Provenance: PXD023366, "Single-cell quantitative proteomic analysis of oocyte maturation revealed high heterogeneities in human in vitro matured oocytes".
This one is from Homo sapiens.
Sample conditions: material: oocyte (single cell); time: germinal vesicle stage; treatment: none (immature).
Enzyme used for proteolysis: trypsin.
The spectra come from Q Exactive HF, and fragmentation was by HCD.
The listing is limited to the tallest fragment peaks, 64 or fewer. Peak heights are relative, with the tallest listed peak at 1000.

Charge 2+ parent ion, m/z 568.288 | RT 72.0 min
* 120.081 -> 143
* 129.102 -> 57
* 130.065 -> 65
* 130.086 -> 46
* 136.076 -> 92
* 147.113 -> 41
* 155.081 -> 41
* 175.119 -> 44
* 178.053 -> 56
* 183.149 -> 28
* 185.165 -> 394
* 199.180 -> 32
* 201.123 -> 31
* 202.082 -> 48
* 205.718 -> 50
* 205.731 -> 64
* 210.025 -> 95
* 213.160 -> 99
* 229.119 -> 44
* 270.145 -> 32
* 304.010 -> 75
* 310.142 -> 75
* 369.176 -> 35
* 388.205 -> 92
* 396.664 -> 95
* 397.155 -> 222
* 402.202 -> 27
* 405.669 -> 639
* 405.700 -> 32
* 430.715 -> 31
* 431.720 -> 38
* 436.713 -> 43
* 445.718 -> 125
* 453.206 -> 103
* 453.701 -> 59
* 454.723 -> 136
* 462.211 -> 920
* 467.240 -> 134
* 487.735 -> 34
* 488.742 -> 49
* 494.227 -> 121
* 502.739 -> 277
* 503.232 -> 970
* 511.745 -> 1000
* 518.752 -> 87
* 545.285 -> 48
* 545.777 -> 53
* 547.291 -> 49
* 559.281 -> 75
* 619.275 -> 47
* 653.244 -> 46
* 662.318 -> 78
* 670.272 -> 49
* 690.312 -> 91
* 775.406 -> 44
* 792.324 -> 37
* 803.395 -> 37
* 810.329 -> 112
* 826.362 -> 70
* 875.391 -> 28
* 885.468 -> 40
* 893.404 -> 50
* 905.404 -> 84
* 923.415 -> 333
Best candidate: VLPGVDALSNI + a calcium ion in place of two protons (+37.947 Da) (site open)
Certainty: 0.75
Matched peaks: 185.165 is a2, 923.415 is y9, 213.160 is b2, 690.312 is b7, 905.404 is y9-18, 662.318 is a7, 559.281 is prec-18^2, 826.362 is y8, 670.272 is y6, 619.275 is b6, 653.244 is y6-17, 775.406 is a8, 229.119 is y2-17, 803.395 is b8